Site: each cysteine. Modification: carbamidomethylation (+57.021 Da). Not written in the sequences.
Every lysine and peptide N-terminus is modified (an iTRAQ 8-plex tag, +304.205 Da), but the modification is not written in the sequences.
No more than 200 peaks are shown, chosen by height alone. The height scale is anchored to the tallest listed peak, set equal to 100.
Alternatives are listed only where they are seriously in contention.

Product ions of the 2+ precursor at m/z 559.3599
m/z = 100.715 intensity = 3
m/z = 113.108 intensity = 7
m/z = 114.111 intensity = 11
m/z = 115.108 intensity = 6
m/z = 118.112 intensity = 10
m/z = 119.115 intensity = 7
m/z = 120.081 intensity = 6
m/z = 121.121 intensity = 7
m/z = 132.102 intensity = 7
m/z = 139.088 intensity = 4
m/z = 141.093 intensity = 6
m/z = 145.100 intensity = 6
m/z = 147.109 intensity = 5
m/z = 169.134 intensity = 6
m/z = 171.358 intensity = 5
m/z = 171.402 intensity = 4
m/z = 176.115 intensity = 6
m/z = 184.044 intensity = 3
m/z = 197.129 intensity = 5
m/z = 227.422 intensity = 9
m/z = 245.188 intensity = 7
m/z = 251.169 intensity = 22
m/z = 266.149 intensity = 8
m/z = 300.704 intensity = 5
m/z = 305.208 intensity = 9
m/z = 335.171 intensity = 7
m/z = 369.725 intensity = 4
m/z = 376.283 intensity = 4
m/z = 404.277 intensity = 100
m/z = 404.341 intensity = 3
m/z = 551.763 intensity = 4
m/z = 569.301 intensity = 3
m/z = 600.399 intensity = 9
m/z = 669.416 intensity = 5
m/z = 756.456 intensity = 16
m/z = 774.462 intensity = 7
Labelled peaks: 404.277 -> b1, 756.456 -> b5-H2O, 114.111 -> reporter ion, 118.112 -> reporter ion, 600.399 -> b3, 305.208 -> intact tag, 119.115 -> reporter ion, 774.462 -> b5, 113.108 -> reporter ion, 121.121 -> reporter ion, 245.188 -> y2, 132.102 -> y1, 115.108 -> reporter ion, 169.134 -> int. PV-CO, 197.129 -> int. PV, 669.416 -> b4-H2O, 376.283 -> a1
Leading candidate: VPVSSVLI - very high, 99%
Error: -0.8 ppm
Explained intensity: 66%
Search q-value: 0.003
Observed mass: 1116.705 Da

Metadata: The sample comes from Capra hircus. Cleavage enzyme: trypsin. The instrument used was Q Exactive HF.